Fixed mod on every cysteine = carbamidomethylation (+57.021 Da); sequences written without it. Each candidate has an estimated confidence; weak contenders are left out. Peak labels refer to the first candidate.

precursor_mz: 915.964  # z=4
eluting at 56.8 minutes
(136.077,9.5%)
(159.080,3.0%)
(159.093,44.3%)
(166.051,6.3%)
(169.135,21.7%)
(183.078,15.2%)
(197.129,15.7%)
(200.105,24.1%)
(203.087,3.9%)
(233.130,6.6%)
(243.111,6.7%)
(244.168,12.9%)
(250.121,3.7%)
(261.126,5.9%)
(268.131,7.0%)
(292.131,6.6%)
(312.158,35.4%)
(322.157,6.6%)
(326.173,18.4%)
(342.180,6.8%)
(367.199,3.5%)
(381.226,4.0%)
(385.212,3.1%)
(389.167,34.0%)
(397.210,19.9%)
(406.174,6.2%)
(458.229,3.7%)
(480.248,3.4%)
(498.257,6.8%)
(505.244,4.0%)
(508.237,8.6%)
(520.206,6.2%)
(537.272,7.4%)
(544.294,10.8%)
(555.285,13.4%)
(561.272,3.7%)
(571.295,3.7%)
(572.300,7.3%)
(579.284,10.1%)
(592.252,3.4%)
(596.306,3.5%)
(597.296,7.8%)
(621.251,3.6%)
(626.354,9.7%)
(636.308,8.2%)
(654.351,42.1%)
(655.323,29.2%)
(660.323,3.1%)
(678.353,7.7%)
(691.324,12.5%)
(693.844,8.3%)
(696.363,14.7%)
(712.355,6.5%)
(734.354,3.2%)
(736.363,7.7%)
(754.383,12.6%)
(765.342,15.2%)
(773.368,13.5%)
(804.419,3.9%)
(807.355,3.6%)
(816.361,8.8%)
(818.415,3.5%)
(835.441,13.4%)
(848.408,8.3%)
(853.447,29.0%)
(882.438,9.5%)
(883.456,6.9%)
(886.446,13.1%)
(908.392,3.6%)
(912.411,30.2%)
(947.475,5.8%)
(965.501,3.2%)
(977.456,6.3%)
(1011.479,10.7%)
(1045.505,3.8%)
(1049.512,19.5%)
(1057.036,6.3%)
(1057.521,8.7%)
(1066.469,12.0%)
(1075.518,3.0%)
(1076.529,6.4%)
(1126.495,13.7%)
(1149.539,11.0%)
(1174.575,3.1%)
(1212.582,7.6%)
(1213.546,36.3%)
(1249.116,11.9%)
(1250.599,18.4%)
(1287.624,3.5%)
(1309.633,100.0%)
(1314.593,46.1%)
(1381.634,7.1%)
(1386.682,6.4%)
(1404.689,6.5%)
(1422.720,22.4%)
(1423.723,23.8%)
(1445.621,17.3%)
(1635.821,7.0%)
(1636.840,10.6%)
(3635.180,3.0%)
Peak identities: 244.168 = y2; 381.226 = y3; 544.294 = y4; 773.368 = y6; 886.446 = y7; 1049.512 = y8; 1212.582 = y9; 1309.633 = y10; 655.323 = y10^2+; 1422.720 = y11; 1635.821 = y13; 818.415 = y13^2+; 882.438 = y14^2+; 1057.036 = y16^2+; 1249.116 = y20^2+; 1404.689 = y23^2+; 200.105 = b2; 596.306 = b6; 754.383 = b8; 853.447 = b9; 183.078 = b2-NH3; 508.237 = b5-NH3; 579.284 = b6-NH3; 736.363 = b8-H2O; 835.441 = b9-H2O; 312.158 = int. PVD; 326.173 = int. PVE; 342.180 = int. QNV; 385.212 = int. PSTV; 397.210 = int. PVEA; 406.174 = int. YQN; 498.257 = int. PVEAT; 505.244 = int. YQNV; 537.272 = int. LPYY; 555.285 = int. PVEATG; 571.295 = int. PSTVW; 592.252 = int. WYQN; 597.296 = int. PVDPST; 734.354 = int. PSTVWY; 136.077 = Imm-Y; 159.093 = Imm-W; 1423.723 = y11 13C
Match: AQPVEATGVPVDPSTVWYQNVLPYYLNDYHPK (99%)
Modified residues: none; Formula: C171H246N40O50; Backbone bonds with an ion: 17 of 31; Protein: Tigger transposable element-derived protein 4 (TIGD4, Q8IY51); Location: 146-177; Species: Homo sapiens; Order not fixed by the main ion series: A1-Q2, P3-A6, T7-G8, P10-D12, P13-V16, W17-Y18, N20-V21, N27-D28, P31-K32

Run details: Taxon: Homo sapiens. The enzyme used for digestion was trypsin. MS/MS fragmentation: HCD.